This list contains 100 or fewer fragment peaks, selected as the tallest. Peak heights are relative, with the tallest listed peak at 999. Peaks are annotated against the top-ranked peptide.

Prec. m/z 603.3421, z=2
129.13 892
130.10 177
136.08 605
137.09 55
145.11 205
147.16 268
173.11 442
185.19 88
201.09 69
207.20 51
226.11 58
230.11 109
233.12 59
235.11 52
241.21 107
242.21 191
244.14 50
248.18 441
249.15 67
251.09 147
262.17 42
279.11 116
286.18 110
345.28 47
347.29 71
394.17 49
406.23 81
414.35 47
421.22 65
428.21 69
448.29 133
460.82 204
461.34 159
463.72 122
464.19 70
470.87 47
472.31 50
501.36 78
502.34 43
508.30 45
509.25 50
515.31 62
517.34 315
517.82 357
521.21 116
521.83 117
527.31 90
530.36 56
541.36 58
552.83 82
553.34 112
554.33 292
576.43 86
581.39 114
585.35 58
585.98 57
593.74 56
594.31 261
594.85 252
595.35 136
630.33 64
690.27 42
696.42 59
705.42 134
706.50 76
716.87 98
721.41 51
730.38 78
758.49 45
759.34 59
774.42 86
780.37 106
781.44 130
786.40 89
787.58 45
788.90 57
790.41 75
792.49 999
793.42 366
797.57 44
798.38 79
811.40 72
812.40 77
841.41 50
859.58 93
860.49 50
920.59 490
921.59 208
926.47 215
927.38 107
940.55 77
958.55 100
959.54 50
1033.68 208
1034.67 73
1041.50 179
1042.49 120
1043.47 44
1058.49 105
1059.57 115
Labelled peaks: 147.16 is y1 +K | 248.18 is y2 +T | 347.29 is y3 +V | 448.29 is y4 +T | 576.43 is y5 +Q | 705.42 is y6 +E | 792.49 is y7 +S | 920.59 is y8 +K | 460.82 is y8 2+ | 1033.68 is y9 +L | 517.34 is y9 2+ | 552.83 is y10 2+ +A | 173.11 is b2 +TA | 286.18 is b3 +L | 414.35 is b4 +K | 501.36 is b5 +S | 630.33 is b6 +E | 758.49 is b7 +Q | 859.58 is b8 +T | 958.55 is b9 +V | 1059.57 is b10 +T | 129.13 is y1-H2O | 774.42 is y7-H2O | 841.41 is b8-H2O | 940.55 is b9-H2O | 1041.50 is b10-H2O | 145.11 is a2 | 594.31 is prec-H2O 2+ | 706.50 is y6 isotope | 793.42 is y7 isotope | 860.49 is b8 isotope | 921.59 is y8 isotope | 959.54 is b9 isotope | 1034.67 is y9 isotope | 1042.49 is b10-H2O isotope
Proposed peptide: TALKSEQTVTK
ID confidence: 99%
Modified residues: none
Explained intensity: 53%
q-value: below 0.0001
Taxon: Nitrosopumilus maritimus
Stretches of unproven order: none

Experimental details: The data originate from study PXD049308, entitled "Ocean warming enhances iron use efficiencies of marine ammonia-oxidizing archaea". This one is from Nitrosopumilus maritimus SCM1. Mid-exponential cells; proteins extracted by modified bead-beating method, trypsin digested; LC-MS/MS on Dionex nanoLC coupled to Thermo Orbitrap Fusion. Conditions of this sample: strain: SCM1; material: whole cells; medium: trace metal clean medium with 1 mM ammonia. The peptides result from digestion with trypsin. The experiment used Orbitrap Fusion as its mass spectrometer. The fragment scans are low resolution (about ±0.5 m/z).